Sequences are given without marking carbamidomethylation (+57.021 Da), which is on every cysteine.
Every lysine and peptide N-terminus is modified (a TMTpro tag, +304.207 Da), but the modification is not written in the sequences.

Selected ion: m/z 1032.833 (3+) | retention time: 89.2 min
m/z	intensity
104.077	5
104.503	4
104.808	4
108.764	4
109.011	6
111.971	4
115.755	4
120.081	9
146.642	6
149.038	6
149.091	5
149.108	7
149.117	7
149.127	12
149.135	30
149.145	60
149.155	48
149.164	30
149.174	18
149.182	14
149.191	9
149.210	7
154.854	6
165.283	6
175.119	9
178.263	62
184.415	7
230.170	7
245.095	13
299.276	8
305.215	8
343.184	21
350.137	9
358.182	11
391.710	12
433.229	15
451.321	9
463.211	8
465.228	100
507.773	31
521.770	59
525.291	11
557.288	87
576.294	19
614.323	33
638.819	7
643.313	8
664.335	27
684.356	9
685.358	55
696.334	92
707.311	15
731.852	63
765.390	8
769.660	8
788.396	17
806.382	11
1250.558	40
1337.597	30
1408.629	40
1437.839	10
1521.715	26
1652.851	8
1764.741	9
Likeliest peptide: GHDAPM[+15.9949]IAYDALLASGSNWTELCQR 99%
Formula: C127[13C]7H207N35[15N]2O43S2 | Calculated monoisotopic mass: 3095.4765 Da | Explained intensity: 59% | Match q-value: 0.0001 | From protein: Inactive ADP-ribosyltransferase ARH2 (Adprhl1, Q8BGK2) | Position in protein: 272-296 | Precursor neutral mass: 3095.477 Da | Order not fixed by the main ion series: G1-D3, G16-W19, T20-E21, C23-Q24
Annotated peaks: y(1) (175.119), int PM[+15.9949] (245.095), cleaved tag (305.215), b(4)^2 (343.184), int AYD (350.137), int PM[+15.9949]I (358.182), b(5)^2 (391.710), y(3) (463.211), b(6)^2 (465.228), b(7)^2 (521.770), b(8)^2 (557.288), y(4) (576.294), b(3) (614.323), b(9)^2 (638.819), b(4) (685.358), b(10)^2 (696.334), int PM[+15.9949]IAYD (707.311), b(11)^2 (731.852), b(12)^2 (788.396), y(6) (806.382), y(10) (1250.558), y(11) (1337.597), y(12) (1408.629), y(13) (1521.715)

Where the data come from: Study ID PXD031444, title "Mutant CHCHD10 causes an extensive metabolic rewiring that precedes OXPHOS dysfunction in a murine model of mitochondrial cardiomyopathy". The analysed material came from Mus musculus. Sample details: material: heart. Enzyme used for proteolysis: trypsin. Peptides were fragmented with HCD and the spectra were recorded on Orbitrap Fusion Lumos.